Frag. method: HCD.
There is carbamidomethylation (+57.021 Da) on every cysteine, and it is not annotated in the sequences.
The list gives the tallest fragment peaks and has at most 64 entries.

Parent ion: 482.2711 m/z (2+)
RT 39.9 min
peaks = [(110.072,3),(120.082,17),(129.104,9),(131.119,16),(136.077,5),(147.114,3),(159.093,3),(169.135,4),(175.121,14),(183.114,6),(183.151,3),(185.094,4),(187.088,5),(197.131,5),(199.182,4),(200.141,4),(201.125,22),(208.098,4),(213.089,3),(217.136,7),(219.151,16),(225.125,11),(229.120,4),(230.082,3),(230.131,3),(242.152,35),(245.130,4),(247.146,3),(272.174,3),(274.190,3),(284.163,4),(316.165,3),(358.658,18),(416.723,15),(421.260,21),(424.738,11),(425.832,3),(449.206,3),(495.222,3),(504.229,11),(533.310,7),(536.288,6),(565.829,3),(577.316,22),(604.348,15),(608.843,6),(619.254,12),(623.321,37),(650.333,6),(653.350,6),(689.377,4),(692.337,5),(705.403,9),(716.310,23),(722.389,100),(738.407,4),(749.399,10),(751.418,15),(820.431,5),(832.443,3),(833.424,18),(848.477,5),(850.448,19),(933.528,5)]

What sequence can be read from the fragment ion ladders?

The precursor ion (m/z 482.2711, charge 2+) has a neutral mass of 962.528 Da.

Starting from water plus a proton (19.018), the y series reads from the C-terminus:
y1 175.121: +156.103 = R
y2 274.190: +99.069 = V
y3 421.260: +147.070 = F
y4 536.288: +115.028 = D
y5 623.321: +87.033 = S
y6 722.389: +99.068 = V
y7 850.448: +128.059 = Q
From the last y ion up to MH+: 113.09 = L/I

The peptide assignment is IQVSDFVR, for which the calculated mass is 962.519 Da. The masses do not tell L from I, so that choice is not read from the ladders.

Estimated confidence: 0.99
Assigned peaks:
y1	175.121
y2	274.190
y3	421.260
y4	536.288
y5	623.321
y6	722.389
y7	850.448
b2	242.152
y7-18	832.443
y7-17	833.424
y7-18^2+	416.723
b2-17	225.125
int. FV-28	219.151
int. FV	247.146
int. VSDF	449.206
imm. F	120.082